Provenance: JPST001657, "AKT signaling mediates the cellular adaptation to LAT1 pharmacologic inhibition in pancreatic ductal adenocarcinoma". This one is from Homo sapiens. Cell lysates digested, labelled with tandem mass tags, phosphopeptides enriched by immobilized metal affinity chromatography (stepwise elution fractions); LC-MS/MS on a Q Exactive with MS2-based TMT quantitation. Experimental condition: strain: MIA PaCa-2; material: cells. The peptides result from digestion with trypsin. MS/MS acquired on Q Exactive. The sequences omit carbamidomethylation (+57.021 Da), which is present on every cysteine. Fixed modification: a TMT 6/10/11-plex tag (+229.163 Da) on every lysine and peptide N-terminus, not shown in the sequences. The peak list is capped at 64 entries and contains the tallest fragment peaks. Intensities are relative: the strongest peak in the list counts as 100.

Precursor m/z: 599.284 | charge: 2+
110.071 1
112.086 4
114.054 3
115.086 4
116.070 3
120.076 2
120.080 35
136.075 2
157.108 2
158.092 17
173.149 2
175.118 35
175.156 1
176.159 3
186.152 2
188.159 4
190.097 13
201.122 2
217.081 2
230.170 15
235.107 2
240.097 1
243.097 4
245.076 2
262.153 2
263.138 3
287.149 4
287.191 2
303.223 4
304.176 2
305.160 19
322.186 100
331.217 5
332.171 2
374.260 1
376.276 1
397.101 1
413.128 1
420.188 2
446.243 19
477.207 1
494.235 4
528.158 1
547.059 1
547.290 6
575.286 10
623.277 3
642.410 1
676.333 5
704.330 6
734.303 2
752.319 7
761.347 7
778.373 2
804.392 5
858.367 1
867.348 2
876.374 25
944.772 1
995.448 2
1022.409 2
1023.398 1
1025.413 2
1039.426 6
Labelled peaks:
  175.12 y1
  322.19 y2
  494.24 y4
  623.28 y5
  752.32 y6
  867.35 y7
  331.22 b1
  446.24 b2
  575.29 b3
  704.33 b4
  761.35 b5
  876.37 b6
  157.11 y1-H2O
  158.09 y1-NH3
  304.18 y2-H2O
  305.16 y2-NH3
  420.19 y3-NH3
  477.21 y4-NH3
  734.30 y6-H2O
  858.37 b6-H2O
  303.22 a1
  547.29 a3
  676.33 a4
  217.08 internal DE-CO
  245.08 internal DE
  112.09 immonium R-NH3
  120.08 immonium F
  230.17 tag ion
Call: TDEEGDFR
Confidence: secure, 99%
Alternatives: n/a
PTMs: only the fixed ones; Share of listed intensity explained: 79%; Backbone bonds with an ion: 7 of 7; Protein match: Junctional adhesion molecule C (JAM3, Q9BX67); Residues: 296-303